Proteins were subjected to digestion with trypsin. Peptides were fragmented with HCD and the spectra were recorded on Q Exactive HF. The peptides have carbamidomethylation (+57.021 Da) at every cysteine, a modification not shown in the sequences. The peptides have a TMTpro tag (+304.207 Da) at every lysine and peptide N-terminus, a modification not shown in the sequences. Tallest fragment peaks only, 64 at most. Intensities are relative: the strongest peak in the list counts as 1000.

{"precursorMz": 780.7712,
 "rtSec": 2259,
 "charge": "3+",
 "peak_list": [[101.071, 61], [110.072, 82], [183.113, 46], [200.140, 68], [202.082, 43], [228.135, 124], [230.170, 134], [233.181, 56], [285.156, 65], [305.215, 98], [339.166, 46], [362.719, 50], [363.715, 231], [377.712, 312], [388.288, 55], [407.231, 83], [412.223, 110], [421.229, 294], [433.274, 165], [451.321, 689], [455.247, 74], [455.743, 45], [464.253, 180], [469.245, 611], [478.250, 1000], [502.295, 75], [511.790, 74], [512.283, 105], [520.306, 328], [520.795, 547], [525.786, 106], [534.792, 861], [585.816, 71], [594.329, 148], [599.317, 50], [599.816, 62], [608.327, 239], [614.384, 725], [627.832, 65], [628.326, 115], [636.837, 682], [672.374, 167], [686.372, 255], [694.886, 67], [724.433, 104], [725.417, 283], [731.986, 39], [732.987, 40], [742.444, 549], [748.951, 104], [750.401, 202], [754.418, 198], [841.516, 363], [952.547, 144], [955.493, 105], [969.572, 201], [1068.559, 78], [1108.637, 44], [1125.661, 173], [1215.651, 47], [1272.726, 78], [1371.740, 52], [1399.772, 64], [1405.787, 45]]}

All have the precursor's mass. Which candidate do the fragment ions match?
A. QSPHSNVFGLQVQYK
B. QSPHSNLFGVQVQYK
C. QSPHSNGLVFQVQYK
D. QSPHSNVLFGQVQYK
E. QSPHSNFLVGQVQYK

Result: B, QSPHSNLFGVQVQYK. Number of matched b and y ions: 15 for A, 21 for B, 15 for C, 15 for D and 18 for E.

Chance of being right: 99%
Assignments: 451.321 -> y1+ | 614.384 -> y2+ | 742.444 -> y3+ | 841.516 -> y4+ | 969.572 -> y5+ | 1125.661 -> y7+ | 1272.726 -> y8+ | 433.274 -> b1+ | 520.306 -> b2+ | 754.418 -> b4+ | 377.712 -> b4++ | 421.229 -> b5++ | 955.493 -> b6+ | 478.250 -> b6++ | 534.792 -> b7++ | 1215.651 -> b8+ | 608.327 -> b8++ | 636.837 -> b9++ | 1371.740 -> b10+ | 686.372 -> b10++ | 750.401 -> b11++ | 724.433 -> y3-H2O+ | 725.417 -> y3-NH3+ | 952.547 -> y5-NH3+ | 1108.637 -> y7-NH3+ | 502.295 -> b2-H2O+ | 412.223 -> b5-H2O++ | 469.245 -> b6-H2O++ | 525.786 -> b7-H2O++ | 599.317 -> b8-H2O++ | 599.816 -> b8-NH3++ | 627.832 -> b9-H2O++ | 628.326 -> b9-NH3++ | 200.140 -> internal NL-CO | 202.082 -> internal SN | 228.135 -> internal NL | 285.156 -> internal GVQ | 101.071 -> imm Q | 110.072 -> imm H | 305.215 -> intact tag